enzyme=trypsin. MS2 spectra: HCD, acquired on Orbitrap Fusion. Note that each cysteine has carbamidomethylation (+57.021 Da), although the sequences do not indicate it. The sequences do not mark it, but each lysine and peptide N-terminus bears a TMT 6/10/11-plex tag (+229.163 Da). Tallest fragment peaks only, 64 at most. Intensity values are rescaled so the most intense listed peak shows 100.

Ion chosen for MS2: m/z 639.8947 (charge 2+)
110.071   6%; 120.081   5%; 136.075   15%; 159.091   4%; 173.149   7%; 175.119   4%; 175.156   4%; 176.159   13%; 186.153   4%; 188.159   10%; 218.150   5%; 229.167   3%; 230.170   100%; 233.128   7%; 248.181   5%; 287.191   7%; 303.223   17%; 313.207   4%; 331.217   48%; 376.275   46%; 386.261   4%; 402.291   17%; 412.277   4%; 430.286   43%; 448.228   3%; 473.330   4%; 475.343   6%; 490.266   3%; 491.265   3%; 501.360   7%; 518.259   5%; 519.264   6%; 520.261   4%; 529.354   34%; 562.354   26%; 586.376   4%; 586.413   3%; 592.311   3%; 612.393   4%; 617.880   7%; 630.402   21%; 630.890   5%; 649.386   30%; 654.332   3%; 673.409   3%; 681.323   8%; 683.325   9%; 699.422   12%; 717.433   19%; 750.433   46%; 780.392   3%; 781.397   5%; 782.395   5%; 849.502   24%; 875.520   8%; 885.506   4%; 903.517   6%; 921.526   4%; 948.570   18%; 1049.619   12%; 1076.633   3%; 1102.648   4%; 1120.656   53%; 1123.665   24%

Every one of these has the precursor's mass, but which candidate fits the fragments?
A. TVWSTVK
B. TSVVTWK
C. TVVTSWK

C - TVVTSWK. Matched b and y ions stand at 7 for A, 6 for B and 12 for C.

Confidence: 99%
What each peak is: y1 (376.28), y2 (562.35), y3 (649.39), y4 (750.43), y5 (849.50), y6 (948.57), b1 (331.22), b2 (430.29), b3 (529.35), b4 (630.40), b5 (717.43), b6 (903.52), b2-H2O (412.28), b4-H2O (612.39), b5-H2O (699.42), b6-H2O (885.51), a1 (303.22), a2 (402.29), a3 (501.36), a6 (875.52), precursor-H2O²⁺ (630.89), imm. W (159.09), cleaved tag (230.17)